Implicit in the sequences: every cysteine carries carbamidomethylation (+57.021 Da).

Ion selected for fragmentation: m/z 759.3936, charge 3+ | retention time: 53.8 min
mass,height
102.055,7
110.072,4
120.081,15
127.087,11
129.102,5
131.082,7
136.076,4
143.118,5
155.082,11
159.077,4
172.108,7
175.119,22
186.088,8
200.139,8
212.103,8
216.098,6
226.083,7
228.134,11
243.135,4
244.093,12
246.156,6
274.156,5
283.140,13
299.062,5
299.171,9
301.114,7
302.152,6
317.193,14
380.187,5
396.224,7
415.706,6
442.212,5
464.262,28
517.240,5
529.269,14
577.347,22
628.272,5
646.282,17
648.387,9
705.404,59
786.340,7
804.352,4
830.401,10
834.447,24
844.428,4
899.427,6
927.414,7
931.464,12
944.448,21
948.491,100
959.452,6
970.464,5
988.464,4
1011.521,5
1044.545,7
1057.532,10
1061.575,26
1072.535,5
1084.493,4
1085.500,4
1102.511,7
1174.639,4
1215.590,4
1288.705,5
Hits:
  GTPGFSGAELANLINEGALFAAR (99%)
Molecular formula: C101H158N28O32
Precursor error: -0.3 ppm
Share of listed intensity explained: 72%
Bond coverage: 14 of 22
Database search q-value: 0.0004
Measured neutral mass: 2275.159 Da
Fragment annotation:
| m/z | ion |
|---|---|
| 175.12 | y1 |
| 246.16 | y2 |
| 317.19 | y3 |
| 464.26 | y4 |
| 577.35 | y5 |
| 648.39 | y6 |
| 705.40 | y7 |
| 834.45 | y8 |
| 948.49 | y9 |
| 1061.58 | y10 |
| 1288.71 | y12 |
| 159.08 | b2 |
| 804.35 | b9 |
| 1102.51 | b12 |
| 1215.59 | b13 |
| 931.46 | y9-NH3 |
| 1044.55 | y10-NH3 |
| 442.21 | b5-H2O |
| 786.34 | b9-H2O |
| 899.43 | b10-H2O |
| 970.46 | b11-H2O |
| 1085.50 | b12-NH3 |
| 131.08 | a2 |
| 228.13 | a3 |
| 127.09 | int PG-CO |
| 155.08 | int PG |
| 186.09 | int AN |
| 216.10 | int SGA |
| 226.08 | int NE-H2O |
| 243.14 | int EL |
| 244.09 | int NE |
| 299.17 | int LAN |
| 301.11 | int NEG |
| 302.15 | int PGF |
| 517.24 | int PGFSGA |
| 102.06 | immonium E |
| 120.08 | immonium F |

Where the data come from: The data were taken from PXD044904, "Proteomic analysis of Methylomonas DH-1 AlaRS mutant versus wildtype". The sample originates from Methylomonas sp. Sample details: strain: DH-1; material: cells; medium: nitrate mineral salts medium with 20% methane. Proteolysis was carried out with trypsin. The spectra come from Q Exactive Plus, and fragmentation was by HCD.